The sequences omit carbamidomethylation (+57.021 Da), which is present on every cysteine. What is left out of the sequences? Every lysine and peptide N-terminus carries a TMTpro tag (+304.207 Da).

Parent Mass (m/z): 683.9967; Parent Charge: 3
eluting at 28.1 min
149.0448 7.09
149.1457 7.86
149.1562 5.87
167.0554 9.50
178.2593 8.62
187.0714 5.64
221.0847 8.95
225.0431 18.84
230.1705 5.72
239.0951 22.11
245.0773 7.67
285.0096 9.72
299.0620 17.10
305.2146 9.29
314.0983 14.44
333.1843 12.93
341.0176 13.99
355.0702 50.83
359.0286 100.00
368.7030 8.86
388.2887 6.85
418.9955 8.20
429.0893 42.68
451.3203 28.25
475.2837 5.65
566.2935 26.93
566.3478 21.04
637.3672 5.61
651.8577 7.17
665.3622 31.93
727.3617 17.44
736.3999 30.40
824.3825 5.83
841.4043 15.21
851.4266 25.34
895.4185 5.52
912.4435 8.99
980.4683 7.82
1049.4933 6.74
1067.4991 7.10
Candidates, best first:
1) TCVADESAAN[Deamidated]CDK | 75%
Precursor neutral mass: 2048.968 Da
Peak labels: 665.3622 b3 | 736.3999 b4 | 451.3203 y1 | 566.2935 b2 | 851.4266 b5 | 566.3478 y2 | 841.4043 y4 | 305.2146 cleaved tag | 912.4435 y5 | 980.4683 b6 | 1067.4991 b7 | 1049.4933 b7-H2O | 824.3825 y4-NH3 | 637.3672 a3 | 895.4185 y5-NH3

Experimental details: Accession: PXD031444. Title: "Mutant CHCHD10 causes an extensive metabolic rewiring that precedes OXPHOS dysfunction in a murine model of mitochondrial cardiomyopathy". The sample comes from Mus musculus. Recorded for this sample: material: heart. Protein digestion was performed with trypsin. Recorded with HCD fragmentation (instrument: Orbitrap Fusion Lumos).